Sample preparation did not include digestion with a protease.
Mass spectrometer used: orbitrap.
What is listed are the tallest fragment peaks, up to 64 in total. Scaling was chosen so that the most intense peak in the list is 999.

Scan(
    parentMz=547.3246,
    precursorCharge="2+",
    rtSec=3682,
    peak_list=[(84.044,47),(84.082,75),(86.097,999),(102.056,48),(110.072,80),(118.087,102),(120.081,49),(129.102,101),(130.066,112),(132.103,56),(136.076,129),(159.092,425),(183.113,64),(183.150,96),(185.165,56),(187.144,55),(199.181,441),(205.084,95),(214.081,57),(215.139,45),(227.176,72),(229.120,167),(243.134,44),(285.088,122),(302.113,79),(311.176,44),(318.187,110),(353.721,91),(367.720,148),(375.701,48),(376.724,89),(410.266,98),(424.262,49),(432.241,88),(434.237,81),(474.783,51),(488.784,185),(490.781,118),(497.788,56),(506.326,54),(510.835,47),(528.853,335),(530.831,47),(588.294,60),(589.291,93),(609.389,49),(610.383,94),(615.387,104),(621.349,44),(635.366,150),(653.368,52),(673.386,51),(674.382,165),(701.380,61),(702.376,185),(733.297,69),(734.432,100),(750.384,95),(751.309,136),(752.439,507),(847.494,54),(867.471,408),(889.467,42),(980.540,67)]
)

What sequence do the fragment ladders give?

The precursor ion (m/z 547.3246, charge 2+) has a neutral mass of 1092.635 Da.

The y series is read from the C-terminus and starts from water plus a proton (19.018):
y1 118.087: +99.069 = V
y? 615.387: +497.300 = a stretch that the mass alone does not identify
y? 752.439: +137.052 = H
y? 867.471: +115.032 = D
y? 980.540: +113.069 = L/I
Gap between the last y ion and the whole peptide (MH+): 113.10 = L/I

The b-ion series, read from the N-terminus, with a start of 1.007 (one proton):
b2 227.176: +226.169 = tentatively L/I + L/I
b? 635.366: +408.190 = a stretch that the mass alone does not identify
b? 734.432: +99.066 = V
Subtract the last b ion from the whole peptide (MH+, less water): 341.20 = a stretch that the mass alone does not identify

Across the two ladders, b 635.366 to the complement of y 615.387: 156.10 = R
Across the two ladders, b 734.432 to the complement of y 118.087: 242.13 = perhaps E + L/I, or K + N (order unknown)

The steps fix LLDHRV<242.13>V, where a mass stands for residues that they leave open. I and L are not distinguished.

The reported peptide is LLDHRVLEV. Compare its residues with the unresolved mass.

The gap of 242.13 is LE, calculated 242.127.
Whole peptide: calculated 1092.629 Da, measured 1092.635.

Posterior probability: 0.99
Identified fragments: {"imm. E-H2O": 84.044, "imm. L/I": 86.097, "imm. E": 102.056, "imm. H": 110.072, "y1": 118.087, "a2": 199.181, "internal-LE-CO": 215.139, "b2": 227.176, "y2-H2O": 229.120, "internal-LE": 243.134, "b5 2+": 318.187, "b6 2+": 367.720, "y6 2+": 376.724, "b7 2+": 424.262, "y7 2+": 434.237, "b8 2+": 488.784, "y8 2+": 490.781, "y5": 615.387, "b5": 635.366, "b6": 734.432, "y6": 752.439, "y7": 867.471, "y8": 980.540}